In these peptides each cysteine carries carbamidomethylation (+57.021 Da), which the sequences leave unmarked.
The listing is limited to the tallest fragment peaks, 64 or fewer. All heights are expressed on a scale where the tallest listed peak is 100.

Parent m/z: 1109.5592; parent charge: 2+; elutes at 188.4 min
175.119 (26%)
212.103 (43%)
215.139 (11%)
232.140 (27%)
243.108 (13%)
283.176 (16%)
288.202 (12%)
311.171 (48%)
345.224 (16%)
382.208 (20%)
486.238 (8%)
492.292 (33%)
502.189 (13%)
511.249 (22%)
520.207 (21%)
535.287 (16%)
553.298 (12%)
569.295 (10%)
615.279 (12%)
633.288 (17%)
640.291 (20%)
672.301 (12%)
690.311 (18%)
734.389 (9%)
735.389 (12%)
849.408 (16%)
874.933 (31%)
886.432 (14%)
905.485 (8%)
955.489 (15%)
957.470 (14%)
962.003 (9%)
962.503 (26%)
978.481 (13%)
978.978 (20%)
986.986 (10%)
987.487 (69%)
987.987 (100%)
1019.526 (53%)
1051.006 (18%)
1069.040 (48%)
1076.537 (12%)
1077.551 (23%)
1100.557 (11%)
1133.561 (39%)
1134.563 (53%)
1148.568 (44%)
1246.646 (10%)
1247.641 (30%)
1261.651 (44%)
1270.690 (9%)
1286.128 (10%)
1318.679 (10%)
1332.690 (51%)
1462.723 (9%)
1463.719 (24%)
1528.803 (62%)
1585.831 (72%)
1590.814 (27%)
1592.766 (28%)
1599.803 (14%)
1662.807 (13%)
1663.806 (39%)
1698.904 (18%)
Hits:
  LGM(ox)SDLGPVALEGGGQEVFLGR (99%)
Intensity explained: 39% | Bond coverage: 13 of 21 | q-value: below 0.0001 | Observed mass: 2217.104 Da | Order not shown by the fragments: L1-D5, P8-V9, G15-V18
Interpreted peaks: y1 at 175.119, y2 at 232.140, y3 at 345.224, y4 at 492.292, y8 at 905.485, y9 at 962.503, y10 at 1019.526, y11 at 1148.568, y12 at 1261.651, y13 at 1332.690, y15 at 1528.803, y16 at 1585.831, y17 at 1698.904, b5 at 520.207, b6 at 633.288, b7 at 690.311, b9 at 886.432, b10 at 957.470, b6-CH4SO at 569.295, b6-H2O at 615.279, b7-H2O at 672.301, p-H2O^2+ at 1100.557, internal GGQ at 243.108
Looks chimeric with: EIPNVAEESLGNLDEM(ox)GIIR/2 at m/z 1108.05, with y2 at 288.202, b5 at 553.298, y6 at 734.389, y7 at 849.408, y9 at 1076.537, y10 at 1133.561, y11 at 1246.646, y13 at 1462.723, y15 at 1662.807

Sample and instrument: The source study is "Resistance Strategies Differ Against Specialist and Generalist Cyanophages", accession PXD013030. The sample: organism: Synechococcus; treatment: uninfected. The peptides come from proteins digested with trypsin. The instrument was Q Exactive, and the fragmentation method was HCD.